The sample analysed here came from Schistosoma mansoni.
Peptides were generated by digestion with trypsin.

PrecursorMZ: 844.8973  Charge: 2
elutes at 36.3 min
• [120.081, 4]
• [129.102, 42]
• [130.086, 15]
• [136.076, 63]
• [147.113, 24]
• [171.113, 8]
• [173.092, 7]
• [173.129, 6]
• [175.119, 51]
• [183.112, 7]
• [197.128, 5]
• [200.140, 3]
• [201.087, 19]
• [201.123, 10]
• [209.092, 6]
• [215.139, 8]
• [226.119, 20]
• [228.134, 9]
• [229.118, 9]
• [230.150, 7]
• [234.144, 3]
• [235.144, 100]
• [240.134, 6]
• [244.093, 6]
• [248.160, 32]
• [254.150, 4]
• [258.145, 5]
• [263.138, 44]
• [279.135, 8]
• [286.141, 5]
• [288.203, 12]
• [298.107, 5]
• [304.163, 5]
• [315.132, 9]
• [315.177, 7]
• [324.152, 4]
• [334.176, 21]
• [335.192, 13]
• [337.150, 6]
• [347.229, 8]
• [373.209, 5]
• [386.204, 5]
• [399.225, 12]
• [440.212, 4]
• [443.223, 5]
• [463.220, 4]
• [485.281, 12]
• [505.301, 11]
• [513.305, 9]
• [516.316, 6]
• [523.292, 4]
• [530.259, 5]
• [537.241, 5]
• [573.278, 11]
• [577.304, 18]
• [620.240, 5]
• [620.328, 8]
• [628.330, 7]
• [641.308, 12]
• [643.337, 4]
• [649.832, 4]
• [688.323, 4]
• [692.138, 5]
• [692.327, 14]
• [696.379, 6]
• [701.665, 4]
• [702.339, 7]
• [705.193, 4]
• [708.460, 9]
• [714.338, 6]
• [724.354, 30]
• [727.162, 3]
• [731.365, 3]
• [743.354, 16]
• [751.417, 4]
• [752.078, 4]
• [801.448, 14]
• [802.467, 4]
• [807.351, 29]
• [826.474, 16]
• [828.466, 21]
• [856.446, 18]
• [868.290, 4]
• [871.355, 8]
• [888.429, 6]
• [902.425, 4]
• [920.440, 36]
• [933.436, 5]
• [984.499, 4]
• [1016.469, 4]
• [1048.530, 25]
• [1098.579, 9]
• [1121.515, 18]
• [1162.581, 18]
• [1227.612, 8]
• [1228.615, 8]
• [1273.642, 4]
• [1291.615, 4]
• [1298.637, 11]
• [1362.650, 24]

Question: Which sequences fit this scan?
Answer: YVAENKLDDM[Oxidation]M[Oxidation]VTK
Probability correct: 99%

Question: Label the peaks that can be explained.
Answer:
* 147.11 = y1
* 248.16 = y2
* 347.23 = y3
* 641.31 = y5
* 871.36 = y7
* 263.14 = b2
* 334.18 = b3
* 463.22 = b4
* 129.10 = y1-18
* 130.09 = y1-17
* 230.15 = y2-18
* 577.30 = y5-64
* 692.33 = y6-64
* 807.35 = y7-64
* 920.44 = y8-64
* 1048.53 = y9-64
* 1162.58 = y10-64
* 1291.62 = y11-64
* 1362.65 = y12-64
* 688.32 = b6-17
* 235.14 = a2
* 315.13 = int AEN
* 443.22 = int AENK
* 136.08 = immonium Y

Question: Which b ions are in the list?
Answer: b2, b3 and b4.

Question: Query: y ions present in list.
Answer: y1, y2, y3, y5 and y7.

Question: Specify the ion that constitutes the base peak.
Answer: m/z 235.144: a2, the first 2 residues (YV), charge 1+, minus CO.

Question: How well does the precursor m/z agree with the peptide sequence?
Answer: We calculate m/z 844.8971, so the error is +0.2 ppm.